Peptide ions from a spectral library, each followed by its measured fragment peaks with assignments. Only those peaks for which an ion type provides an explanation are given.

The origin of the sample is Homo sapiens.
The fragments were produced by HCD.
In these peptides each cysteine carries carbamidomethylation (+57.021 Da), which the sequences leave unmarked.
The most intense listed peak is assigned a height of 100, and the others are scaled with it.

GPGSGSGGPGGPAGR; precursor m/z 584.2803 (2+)
127.09 21 a2
155.08 51 b2
212.10 12 b3
232.14 11 y2
281.13 29 b4-H2O
400.23 20 y4
514.27 16 y6
575.27 27 precursor-H2O++
611.33 100 y7
668.34 23 y8
725.38 96 y9
812.41 55 y10
869.43 88 y11
956.47 19 y12
1013.47 76 y13
Reliability: 99%

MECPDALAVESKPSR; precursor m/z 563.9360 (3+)
102.06 28 E immonium
104.05 78 M immonium
133.04 87 C(cam) immonium
171.11 12 internal-AV
175.12 39 y1
185.09 15 internal-PS
213.09 30 internal-PD
233.10 77 a2
261.09 67 b2
284.12 44 internal-PDA
290.08 13 internal-EC
359.20 51 y3
373.12 14 internal-CPD
397.21 20 internal-PDAL
421.12 28 b3
423.90 17 y12+++
437.24 12 y8++
444.15 16 internal-CPDA
468.25 20 internal-PDALA
477.24 20 y13+++
487.30 11 y4
493.78 12 y9++
529.30 12 y10++
574.33 40 y5
586.82 17 y11++
635.34 100 y12++
703.37 57 y6
706.35 12 y13-H2O++
715.36 40 y13++
802.44 45 y7
873.48 60 y8
986.56 19 y9
Reliability: 99%

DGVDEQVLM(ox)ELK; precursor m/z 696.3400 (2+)
129.10 20 y1-H2O
130.09 18 y1-NH3
145.06 9 a2
147.11 32 y1
173.06 29 b2
215.10 9 internal-VD
217.08 12 internal-DE-CO
244.13 29 a3
245.08 21 internal-DE
260.20 17 y2
272.13 37 b3
369.14 10 b4-H2O
371.23 20 y3-H2O
373.14 20 internal-DEQ
387.15 25 b4
389.24 14 y3
390.17 12 internal-LM(ox)E
472.21 11 internal-VDEQ
472.28 12 y4-CH4SO
498.18 9 b5-H2O
516.19 12 b5
536.28 49 y4
585.36 22 y5-CH4SO
644.25 11 b6
649.36 78 y5
684.43 17 y6-CH4SO
748.43 63 y6
812.50 14 y7-CH4SO
859.46 22 y7-NH3
876.49 50 y7
941.53 18 y8-CH4SO
987.52 11 y8-H2O
1005.53 38 y8
1056.56 55 y9-CH4SO
1102.56 7 y9-H2O
1103.54 13 y9-NH3
1120.56 100 y9
Reliability: 99%